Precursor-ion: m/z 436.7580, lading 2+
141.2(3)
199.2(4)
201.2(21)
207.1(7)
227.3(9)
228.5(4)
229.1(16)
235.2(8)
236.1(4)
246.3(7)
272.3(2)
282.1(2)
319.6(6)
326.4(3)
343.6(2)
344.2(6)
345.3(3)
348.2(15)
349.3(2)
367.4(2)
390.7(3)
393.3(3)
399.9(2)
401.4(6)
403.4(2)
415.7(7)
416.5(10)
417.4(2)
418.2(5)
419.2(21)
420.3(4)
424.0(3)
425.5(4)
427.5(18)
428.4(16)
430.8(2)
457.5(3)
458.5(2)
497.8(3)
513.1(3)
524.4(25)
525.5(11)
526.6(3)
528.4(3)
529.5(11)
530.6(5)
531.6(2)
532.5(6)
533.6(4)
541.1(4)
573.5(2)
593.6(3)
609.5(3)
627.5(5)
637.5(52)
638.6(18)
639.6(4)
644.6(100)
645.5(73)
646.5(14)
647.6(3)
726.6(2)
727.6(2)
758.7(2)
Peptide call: DLDIAVVK (almost certain)
Mods: none
Error: -0.0 ppm
Explained intensity: 31%
Bond coverage: 6 of 7
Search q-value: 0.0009
Order taken from the database: D1-L2
Peak assignments:
y6	644.6
a2	201.2
b2	229.1
y5	529.5
y4	416.5
y2	246.3
b3	344.2
y5 isotope	530.6
b5	528.4
b6-H2O	609.5
y4 isotope	417.4
b7	726.6

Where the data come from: The analysed material came from Selaginella moellendorffii. Recorded for this sample: run type: fraction series; material: green tissue; extract: native protein extract, size exclusion chromatography; fraction: SEC fraction 03. Proteins were proteolysed with trypsin. Recorded on Orbitrap Fusion Lumos. Low-resolution MS/MS; allow 0.5 m/z on fragment masses.